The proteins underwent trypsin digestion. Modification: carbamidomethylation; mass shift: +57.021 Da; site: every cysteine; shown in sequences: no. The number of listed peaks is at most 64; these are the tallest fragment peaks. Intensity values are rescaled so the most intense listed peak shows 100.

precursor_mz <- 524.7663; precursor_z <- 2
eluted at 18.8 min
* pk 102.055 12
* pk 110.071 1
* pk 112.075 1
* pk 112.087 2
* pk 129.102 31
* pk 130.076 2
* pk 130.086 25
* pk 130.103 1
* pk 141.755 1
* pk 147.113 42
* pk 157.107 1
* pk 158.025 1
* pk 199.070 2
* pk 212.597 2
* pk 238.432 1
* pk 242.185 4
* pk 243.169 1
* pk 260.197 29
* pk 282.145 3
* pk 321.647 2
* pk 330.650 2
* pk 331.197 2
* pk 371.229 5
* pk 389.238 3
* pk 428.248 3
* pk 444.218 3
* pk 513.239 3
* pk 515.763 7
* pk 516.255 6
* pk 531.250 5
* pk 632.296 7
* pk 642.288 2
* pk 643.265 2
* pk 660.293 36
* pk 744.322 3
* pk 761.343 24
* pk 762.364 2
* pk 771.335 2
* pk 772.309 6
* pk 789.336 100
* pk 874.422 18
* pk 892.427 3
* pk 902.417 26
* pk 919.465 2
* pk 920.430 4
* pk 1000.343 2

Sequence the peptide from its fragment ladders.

The neutral mass is 1047.518 Da for the 2+ precursor at m/z 524.7663.

Reading the y ions from the C-terminus, with water plus a proton (19.018) as the start:
y1 147.113: +128.095 = K
y2 260.197: +113.084 = L/I
y3 389.238: +129.041 = E
y? 892.427: +503.189 = residues not identified by this step
Remainder from the last y ion to MH+: 156.10 = R

Stepping through the b ions from the N-terminus, beginning from a proton (1.007):
b? 444.218: +443.211 = residues not identified by this step
b? 531.250: +87.032 = S
b? 660.293: +129.043 = E
b? 789.336: +129.043 = E
b? 902.417: +113.081 = L/I
Subtract the last b ion from the whole peptide (MH+, less water): 128.10 = K

Across the two ladders, b 444.218 to the complement of y 892.427: 287.11 = possibly T + W (order not shown)

Partial sequence: R<gap 287.11>SEELK. L = Leu or Ile.

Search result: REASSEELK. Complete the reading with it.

EAS accounts for the 287.11 gap (calc. 287.112).
The peptide's calculated mass is 1047.520 Da.

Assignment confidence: high, 99%
Peak assignments:
y_1 147.11
y_2 260.20
y_3 389.24
y_8 892.43
b_4 444.22
b_5 531.25
b_6 660.29
b_6++ 330.65
b_7 789.34
b_8 902.42
y_1-H2O 129.10
y_1-NH3 130.09
y_2-H2O 242.19
y_2-NH3 243.17
y_3-H2O 371.23
b_5-H2O 513.24
b_6-H2O 642.29
b_6-NH3 643.27
b_6-H2O++ 321.65
b_7-NH3 772.31
a_6 632.30
a_7 761.34
a_8 874.42
p-H2O++ 515.76
p-NH3++ 516.26
imm(E) 102.06
imm(R-NH3) 112.09